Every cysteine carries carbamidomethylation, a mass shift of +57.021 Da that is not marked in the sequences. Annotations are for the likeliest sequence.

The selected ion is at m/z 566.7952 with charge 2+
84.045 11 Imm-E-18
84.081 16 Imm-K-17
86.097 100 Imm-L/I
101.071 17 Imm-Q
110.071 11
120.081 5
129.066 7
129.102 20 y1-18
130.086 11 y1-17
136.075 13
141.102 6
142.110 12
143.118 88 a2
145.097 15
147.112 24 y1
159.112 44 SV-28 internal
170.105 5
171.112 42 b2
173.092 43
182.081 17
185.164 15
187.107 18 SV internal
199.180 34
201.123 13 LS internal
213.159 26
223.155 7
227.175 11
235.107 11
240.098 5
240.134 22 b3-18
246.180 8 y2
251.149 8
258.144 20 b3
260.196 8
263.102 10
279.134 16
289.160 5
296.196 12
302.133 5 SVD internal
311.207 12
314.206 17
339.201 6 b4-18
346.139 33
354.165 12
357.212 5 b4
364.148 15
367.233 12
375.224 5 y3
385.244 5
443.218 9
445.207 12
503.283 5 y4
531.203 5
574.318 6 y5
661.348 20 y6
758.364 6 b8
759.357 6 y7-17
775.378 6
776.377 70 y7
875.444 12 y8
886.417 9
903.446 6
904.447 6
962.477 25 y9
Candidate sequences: {"GLSVDSAQEVK": "near certain, 99%"}
Mods: none
Error: -1.2 ppm
Explained intensity: 57%
Backbone bonds with an ion: 9 of 10
Precursor neutral mass: 1131.576 Da
Stretches of unproven order: G1-L2

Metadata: Species sampled: Homo sapiens. Sample conditions: strain: K562; treatment: none (nuclear proteome); extract: nuclear extract, FASP digest; method: label-free, SAX fractionation; fraction: SAX pH 8. The sample was digested using trypsin. Which fragmentation method? HCD.